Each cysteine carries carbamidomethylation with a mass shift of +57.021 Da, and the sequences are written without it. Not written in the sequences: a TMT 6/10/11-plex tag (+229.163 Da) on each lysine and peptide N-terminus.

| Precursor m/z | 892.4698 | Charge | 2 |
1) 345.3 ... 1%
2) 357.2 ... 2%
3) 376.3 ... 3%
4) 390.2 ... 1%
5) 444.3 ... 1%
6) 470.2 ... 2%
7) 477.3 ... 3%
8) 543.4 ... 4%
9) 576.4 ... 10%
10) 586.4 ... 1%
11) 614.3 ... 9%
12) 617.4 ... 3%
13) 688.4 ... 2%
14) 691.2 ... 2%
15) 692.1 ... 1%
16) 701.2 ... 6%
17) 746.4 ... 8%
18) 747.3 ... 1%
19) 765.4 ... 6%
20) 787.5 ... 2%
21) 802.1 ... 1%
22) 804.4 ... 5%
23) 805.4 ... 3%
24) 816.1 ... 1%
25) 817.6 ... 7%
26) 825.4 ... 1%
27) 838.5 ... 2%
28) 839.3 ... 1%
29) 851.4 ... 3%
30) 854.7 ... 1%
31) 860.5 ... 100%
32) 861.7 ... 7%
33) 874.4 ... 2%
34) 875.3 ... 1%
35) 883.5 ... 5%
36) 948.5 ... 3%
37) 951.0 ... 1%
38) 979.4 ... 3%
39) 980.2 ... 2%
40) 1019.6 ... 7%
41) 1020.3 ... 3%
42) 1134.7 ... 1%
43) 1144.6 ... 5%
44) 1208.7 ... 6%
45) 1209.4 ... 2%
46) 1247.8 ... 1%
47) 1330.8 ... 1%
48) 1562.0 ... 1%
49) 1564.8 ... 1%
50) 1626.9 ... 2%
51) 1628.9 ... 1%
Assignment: CM[Oxidation]LDAGSIDVTK
Chance of being right: 99%
Mods: oxidation on M2 | Monoisotopic mass: 1782.9262 Da | Precursor error: -0.6 ppm | Explained intensity: 21% | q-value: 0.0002 | Observed mass: 1782.925 Da | Residues the ladder does not order: C1-D4, G6-S7, I8-D9
Explained peaks:
376.3,y1
477.3,y2
576.4,y3
765.4,b4
787.5,y5-NH3
804.4,y5
805.4,y5 isotope
883.5,prec-H2O++
948.5,y7
1019.6,y8
1208.7,b9

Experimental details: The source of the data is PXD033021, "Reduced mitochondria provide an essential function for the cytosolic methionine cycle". The origin of the sample is Paratrimastix pyriformis. Proteins were subjected to digestion with trypsin. Precursors were fragmented using CID; instrument: Orbitrap Fusion. Fragment tolerance: 0.5 m/z.